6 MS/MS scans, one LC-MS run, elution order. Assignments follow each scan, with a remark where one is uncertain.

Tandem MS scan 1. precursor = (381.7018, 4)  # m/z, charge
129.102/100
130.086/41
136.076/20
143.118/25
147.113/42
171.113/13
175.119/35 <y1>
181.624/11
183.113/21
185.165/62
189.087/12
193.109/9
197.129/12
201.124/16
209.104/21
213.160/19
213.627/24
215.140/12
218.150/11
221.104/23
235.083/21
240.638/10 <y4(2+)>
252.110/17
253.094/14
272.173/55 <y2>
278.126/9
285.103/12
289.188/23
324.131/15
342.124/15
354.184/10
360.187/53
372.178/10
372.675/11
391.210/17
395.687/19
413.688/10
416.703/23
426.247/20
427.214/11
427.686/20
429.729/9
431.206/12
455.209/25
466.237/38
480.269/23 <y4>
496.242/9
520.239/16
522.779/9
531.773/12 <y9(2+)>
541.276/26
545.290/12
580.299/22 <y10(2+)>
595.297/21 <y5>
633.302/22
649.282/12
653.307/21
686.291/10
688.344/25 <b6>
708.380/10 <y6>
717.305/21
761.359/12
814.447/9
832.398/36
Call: LNHPPEQLDAHPR
Assignment confidence: 90%
Precursor mass error: +9.2 ppm
Bond coverage: 8 of 12
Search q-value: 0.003
From protein: Partitioning defective 3 homolog (Pard3, A0A9J7JBL4)
Taxon: Cricetulus griseus

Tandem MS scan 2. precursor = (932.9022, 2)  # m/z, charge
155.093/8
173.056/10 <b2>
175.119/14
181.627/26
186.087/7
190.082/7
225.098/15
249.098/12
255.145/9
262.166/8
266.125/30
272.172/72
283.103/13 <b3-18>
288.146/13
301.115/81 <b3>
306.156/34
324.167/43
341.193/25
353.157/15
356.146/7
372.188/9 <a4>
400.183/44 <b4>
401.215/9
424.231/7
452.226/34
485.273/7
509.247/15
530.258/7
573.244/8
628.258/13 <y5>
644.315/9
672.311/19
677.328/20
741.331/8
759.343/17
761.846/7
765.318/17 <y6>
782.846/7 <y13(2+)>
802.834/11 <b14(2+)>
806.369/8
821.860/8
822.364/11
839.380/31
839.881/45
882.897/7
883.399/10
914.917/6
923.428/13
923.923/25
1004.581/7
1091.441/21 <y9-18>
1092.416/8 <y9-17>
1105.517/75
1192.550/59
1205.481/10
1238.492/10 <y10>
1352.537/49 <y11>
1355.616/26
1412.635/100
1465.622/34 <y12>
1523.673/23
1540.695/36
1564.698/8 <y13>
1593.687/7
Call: DGQVINETS(+27.99)QHHDDLE
Assignment confidence: 70%
Alternatives: DGQVINET(+27.99)SQHHDDLE - 20%
From protein: Vimentin (VIM, P48670)
Taxon: Cricetulus griseus

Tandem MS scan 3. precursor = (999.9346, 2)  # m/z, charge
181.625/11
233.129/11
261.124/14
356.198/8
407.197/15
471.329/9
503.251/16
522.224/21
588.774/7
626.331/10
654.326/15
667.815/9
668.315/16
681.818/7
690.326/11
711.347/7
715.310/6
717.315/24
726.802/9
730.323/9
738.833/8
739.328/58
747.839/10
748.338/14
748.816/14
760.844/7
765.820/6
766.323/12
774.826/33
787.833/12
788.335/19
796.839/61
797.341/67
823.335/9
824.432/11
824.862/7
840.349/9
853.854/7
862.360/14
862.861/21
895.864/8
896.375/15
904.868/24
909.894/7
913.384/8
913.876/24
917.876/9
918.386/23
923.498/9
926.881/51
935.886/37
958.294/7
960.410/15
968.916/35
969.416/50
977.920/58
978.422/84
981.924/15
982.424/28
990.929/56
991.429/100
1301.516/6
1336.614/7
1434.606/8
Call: unknown

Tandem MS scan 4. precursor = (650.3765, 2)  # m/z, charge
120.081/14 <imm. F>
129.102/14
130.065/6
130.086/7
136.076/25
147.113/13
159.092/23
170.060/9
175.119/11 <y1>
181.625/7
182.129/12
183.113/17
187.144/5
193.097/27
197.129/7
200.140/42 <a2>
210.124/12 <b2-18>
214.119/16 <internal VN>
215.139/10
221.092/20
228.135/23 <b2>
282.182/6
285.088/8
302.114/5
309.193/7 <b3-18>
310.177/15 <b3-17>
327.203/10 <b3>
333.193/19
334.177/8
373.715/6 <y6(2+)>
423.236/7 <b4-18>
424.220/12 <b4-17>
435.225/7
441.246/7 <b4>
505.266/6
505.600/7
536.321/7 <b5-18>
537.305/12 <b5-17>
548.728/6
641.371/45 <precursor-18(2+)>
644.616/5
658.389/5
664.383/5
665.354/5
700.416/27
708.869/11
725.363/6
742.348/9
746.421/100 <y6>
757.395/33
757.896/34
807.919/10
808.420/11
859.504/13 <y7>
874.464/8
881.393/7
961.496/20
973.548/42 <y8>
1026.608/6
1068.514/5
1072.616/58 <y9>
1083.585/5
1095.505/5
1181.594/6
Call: QVVNIPS(+27.99)FIVR
Assignment confidence: 85%
Precursor mass error: +2.9 ppm
Bond coverage: 5 of 10
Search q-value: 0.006

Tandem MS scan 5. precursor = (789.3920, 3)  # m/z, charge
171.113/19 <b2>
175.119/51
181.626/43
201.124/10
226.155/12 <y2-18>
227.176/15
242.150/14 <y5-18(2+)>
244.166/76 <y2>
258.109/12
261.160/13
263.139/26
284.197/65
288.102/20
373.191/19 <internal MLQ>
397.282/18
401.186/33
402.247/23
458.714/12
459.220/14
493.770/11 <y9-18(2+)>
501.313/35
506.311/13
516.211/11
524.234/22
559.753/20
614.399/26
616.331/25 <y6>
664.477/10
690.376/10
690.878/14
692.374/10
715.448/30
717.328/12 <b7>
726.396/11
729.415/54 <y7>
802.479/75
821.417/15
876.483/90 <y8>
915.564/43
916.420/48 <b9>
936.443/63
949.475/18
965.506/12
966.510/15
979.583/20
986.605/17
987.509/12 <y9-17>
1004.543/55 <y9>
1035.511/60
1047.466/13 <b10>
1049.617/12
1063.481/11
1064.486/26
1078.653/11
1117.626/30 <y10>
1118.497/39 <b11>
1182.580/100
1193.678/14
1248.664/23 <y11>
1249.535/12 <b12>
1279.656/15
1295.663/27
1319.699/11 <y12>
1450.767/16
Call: VAMQDATAQMAMLQFIS(+27.99)SGLPK
Assignment confidence: 80%
Alternatives: VAMQDATAQMAMLQFISS(+27.99)GLPK - 5%
From protein: Aconitate hydratase, mitochondrial (Aco2, A0A8C2QP39)
Taxon: Cricetulus griseus

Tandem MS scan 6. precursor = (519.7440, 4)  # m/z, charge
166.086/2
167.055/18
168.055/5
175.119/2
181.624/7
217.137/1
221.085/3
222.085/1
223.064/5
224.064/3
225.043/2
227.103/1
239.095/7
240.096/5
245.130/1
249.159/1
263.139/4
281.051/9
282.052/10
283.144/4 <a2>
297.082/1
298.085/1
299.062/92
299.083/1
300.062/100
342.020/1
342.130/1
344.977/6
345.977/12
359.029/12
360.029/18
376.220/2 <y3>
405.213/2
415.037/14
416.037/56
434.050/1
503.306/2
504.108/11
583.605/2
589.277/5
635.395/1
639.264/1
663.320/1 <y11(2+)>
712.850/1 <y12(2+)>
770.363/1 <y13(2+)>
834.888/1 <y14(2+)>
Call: FYPEDVAEELIQDITQK with a calcium ion in place of two protons (+37.947 Da) (unlocalised)
Assignment confidence: 40%

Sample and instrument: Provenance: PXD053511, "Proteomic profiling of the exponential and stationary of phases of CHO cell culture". Species sampled: Cricetulus griseus. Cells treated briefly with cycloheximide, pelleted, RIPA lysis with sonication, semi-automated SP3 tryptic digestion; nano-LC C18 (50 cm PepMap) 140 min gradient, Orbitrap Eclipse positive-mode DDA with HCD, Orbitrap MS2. Conditions of this sample: strain: CHO-K1GS (non-antibody producing); material: cell pellet; medium: CD FortiCHO with 4 mM L-glutamine; treatment: cycloheximide before harvest; dose: 100 µg/ml for 5 min; time: 96 h (exponential phase). Proteins were cut into peptides with trypsin. The fragmentation method was HCD, and the measurements were made on Orbitrap Eclipse.